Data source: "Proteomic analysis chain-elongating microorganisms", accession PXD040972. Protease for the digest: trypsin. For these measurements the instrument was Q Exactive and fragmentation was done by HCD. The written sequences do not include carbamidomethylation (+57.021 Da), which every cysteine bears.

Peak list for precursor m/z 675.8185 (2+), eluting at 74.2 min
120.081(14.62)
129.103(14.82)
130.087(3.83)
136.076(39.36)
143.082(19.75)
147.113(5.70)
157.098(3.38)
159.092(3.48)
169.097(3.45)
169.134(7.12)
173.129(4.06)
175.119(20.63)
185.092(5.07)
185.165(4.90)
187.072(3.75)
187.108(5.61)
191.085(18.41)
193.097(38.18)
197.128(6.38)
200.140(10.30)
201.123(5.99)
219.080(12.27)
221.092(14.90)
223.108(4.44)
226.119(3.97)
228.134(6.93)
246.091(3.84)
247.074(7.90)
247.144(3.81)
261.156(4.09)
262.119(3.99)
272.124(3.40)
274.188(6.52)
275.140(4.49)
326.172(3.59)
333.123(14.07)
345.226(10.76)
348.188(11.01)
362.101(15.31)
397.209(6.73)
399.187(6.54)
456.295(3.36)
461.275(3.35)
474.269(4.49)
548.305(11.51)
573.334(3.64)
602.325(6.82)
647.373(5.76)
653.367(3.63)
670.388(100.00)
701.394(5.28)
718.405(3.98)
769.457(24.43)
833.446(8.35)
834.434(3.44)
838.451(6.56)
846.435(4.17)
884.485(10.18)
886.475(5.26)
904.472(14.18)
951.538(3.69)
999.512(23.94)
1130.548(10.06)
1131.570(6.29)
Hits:
- GFM[Oxidation]DDVPVEAVR: 99%
Mods: oxidation on M3 | Chemical formula: C58H91N15O20S | Mass error: -4.5 ppm | Explained intensity: 35% | Bond coverage: 9 of 11 | Observed mass: 1349.622 Da
Ions assigned: imm F 120.081, y_1 175.119, y_2 274.188, internal-PVE 326.172, y_3 345.226, internal-PVEA 397.209, y_4 474.269, y_5 573.334, y_6-NH3 653.367, y_6 670.388, y_7 769.457, y_8 884.485, y_9 999.512